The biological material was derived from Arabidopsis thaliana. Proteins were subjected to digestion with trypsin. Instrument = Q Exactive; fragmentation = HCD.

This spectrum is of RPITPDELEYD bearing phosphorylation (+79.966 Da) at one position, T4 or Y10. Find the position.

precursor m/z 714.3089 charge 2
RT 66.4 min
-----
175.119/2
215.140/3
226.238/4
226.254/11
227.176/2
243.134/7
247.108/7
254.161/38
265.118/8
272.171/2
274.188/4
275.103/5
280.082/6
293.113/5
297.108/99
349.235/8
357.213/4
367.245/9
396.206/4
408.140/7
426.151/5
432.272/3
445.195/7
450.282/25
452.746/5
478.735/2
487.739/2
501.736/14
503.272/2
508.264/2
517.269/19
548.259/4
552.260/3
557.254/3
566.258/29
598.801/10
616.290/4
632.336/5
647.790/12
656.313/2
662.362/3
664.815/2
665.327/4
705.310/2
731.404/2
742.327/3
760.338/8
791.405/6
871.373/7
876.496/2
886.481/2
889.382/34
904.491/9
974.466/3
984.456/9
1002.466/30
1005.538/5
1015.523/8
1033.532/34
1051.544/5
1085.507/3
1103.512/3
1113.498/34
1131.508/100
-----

Position of the modification: T4. Written out: RPIT(ph)PDELEYD. Fits T4, not Y10: y2 at 297.108, b7 at 889.382 and b9 at 1131.508.

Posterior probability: 99%
Ion assignments:
  297.108 y2
  426.151 y3
  254.161 b2
  367.245 b3
  548.259 b4
  760.338 b6
  889.382 b7
  445.195 b7²⁺
  1002.466 b8
  501.736 b8²⁺
  1131.508 b9
  566.258 b9²⁺
  647.790 b10²⁺
  408.140 y3-H2O
  349.235 b3-H2O
  450.282 b4-H3PO4
  662.362 b6-H3PO4
  742.327 b6-H2O
  791.405 b7-H3PO4
  871.373 b7-H2O
  396.206 b7-H3PO4²⁺
  904.491 b8-H3PO4
  984.456 b8-H2O
  452.746 b8-H3PO4²⁺
  1033.532 b9-H3PO4
  1113.498 b9-H2O
  517.269 b9-H3PO4²⁺
  557.254 b9-H2O²⁺
  598.801 b10-H3PO4²⁺
  974.466 a8
  1103.512 a9
  705.310 p-H2O²⁺
  215.140 int. EL-CO
  243.134 int. EL
  265.118 int. EY-CO
  275.103 int. EY-H2O
  293.113 int. EY